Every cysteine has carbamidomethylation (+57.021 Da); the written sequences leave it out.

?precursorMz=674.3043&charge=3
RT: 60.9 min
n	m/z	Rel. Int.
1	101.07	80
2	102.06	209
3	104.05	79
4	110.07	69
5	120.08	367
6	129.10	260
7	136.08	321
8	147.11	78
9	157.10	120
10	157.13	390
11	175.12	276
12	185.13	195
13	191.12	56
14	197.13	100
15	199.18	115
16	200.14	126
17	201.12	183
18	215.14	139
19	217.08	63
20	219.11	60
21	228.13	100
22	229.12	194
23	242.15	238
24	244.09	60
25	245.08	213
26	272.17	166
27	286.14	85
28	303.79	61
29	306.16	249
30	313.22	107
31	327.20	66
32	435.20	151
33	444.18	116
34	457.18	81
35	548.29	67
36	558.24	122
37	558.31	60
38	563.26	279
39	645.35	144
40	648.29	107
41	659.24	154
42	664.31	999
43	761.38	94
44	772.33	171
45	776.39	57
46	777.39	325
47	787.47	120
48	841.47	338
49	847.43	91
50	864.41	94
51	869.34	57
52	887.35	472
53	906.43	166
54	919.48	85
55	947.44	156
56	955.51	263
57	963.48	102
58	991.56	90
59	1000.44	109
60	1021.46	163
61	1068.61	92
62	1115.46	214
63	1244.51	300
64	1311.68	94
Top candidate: FGDHSDIDLDEITQEMR, probability 99%
Explained intensity: 57% | Residues whose order the peaks leave open: F1-H4, S5-D6
Identified fragments: 175.12 (y1), 306.16 (y2), 435.20 (y3), 563.26 (y4), 664.31 (y5), 777.39 (y6), 906.43 (y7), 1021.46 (y8), 457.18 (b4), 659.24 (b6), 772.33 (b7), 887.35 (b8), 444.18 (b8^2), 1000.44 (b9), 1115.46 (b10), 558.24 (b10^2), 1244.51 (b11), 869.34 (b8-18), 197.13 (internal IT-18), 201.12 (internal DI-28), 215.14 (internal IT), 217.08 (internal DE-28), 229.12 (internal DI), 245.08 (internal DE), 101.07 (immonium Q), 102.06 (immonium E), 104.05 (immonium M), 110.07 (immonium H), 120.08 (immonium F)

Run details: Species of origin: Actinia fragacea. The digesting enzyme was trypsin. Instrument = Q Exactive HF; fragmentation = HCD.